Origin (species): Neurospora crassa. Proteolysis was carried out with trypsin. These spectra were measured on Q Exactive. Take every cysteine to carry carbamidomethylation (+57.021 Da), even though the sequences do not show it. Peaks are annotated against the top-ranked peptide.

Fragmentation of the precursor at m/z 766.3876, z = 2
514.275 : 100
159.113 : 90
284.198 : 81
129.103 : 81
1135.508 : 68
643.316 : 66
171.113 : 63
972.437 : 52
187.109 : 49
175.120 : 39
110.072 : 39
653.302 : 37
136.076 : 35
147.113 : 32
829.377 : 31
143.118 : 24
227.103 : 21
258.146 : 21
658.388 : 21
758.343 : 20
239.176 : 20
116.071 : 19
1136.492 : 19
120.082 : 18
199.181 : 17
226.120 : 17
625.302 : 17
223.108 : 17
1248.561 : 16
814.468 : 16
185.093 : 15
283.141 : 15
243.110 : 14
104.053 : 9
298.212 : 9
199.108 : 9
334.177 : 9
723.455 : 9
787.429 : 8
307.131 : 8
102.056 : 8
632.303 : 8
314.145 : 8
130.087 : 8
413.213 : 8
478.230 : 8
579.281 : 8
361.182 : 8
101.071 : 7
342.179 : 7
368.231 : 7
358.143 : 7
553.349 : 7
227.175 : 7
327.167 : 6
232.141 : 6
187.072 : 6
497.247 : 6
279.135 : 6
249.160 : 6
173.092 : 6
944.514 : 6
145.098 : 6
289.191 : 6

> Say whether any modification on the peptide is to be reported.
Yes, it carries methylation on E6.

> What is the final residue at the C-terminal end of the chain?
R, that is, arginine.

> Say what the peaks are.
101.071: imm(Q) | 102.056: imm(E) | 136.076: imm(Y) | 143.118: a2 | 171.113: b2 | 175.120: y1 | 187.072: internal AD | 199.108: internal EP-CO | 199.181: internal II-CO | 227.103: internal EP | 227.175: internal II | 232.141: y2 | 243.110: internal GQG | 279.135: internal YE[Methyl]-CO | 283.141: internal PGQ | 284.198: b3 | 298.212: internal AII | 307.131: internal YE[Methyl] | 497.247: y5-NH3 | 514.275: y5 | 625.302: y6-H2O | 643.316: y6 | 758.343: y7 | 829.377: y8 | 972.437: y9 | 1135.508: y10

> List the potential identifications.
VAIIYE[Methyl]ADEPGQGR (good)

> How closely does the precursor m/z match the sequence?
Referenced to the computed m/z of 766.3912, the error is -4.7 ppm.

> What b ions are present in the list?
b2 and b3.